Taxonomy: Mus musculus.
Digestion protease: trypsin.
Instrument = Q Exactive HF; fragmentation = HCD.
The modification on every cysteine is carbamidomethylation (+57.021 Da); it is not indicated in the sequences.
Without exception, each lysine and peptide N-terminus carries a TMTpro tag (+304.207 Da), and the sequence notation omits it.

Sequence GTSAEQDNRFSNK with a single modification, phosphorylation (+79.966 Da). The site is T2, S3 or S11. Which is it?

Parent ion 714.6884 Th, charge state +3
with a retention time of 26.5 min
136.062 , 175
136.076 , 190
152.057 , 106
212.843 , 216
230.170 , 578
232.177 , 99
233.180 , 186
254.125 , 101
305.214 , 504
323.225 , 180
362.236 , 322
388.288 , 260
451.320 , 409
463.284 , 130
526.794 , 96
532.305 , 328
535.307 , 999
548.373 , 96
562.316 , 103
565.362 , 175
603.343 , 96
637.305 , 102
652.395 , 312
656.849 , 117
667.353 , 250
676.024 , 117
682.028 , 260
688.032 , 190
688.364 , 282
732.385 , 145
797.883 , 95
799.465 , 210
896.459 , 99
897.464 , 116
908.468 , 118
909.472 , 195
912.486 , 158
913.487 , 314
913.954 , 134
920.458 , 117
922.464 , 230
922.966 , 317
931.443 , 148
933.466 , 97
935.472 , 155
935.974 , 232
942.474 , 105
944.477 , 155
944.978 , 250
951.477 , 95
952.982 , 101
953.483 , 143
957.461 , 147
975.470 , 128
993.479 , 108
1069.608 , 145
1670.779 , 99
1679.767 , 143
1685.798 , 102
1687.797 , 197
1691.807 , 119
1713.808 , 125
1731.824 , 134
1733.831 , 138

The site that agrees with b2+ at 463.284 and y11+ at 1679.767 is S3 and not T2. For y6++ at 535.307, y3+ at 652.395 and y4+ at 799.465, S3 gives a match and placement on S11 gives none. It is on S3, making the peptide GTS[Phospho]AEQDNRFSNK.

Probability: 98%
Annotated peaks: 305.214 whole tag; 362.236 b1+; 451.320 y1+; 463.284 b2+; 526.794 y6-NH3++; 532.305 b3-H3PO4+; 535.307 y6++; 565.362 y2+; 603.343 b4-H3PO4+; 652.395 y3+; 656.849 y8++; 682.028 parent-H3PO4+++; 732.385 b5-H3PO4+; 799.465 y4+; 975.470 b7-H3PO4+; 1069.608 y6+; 1679.767 y11+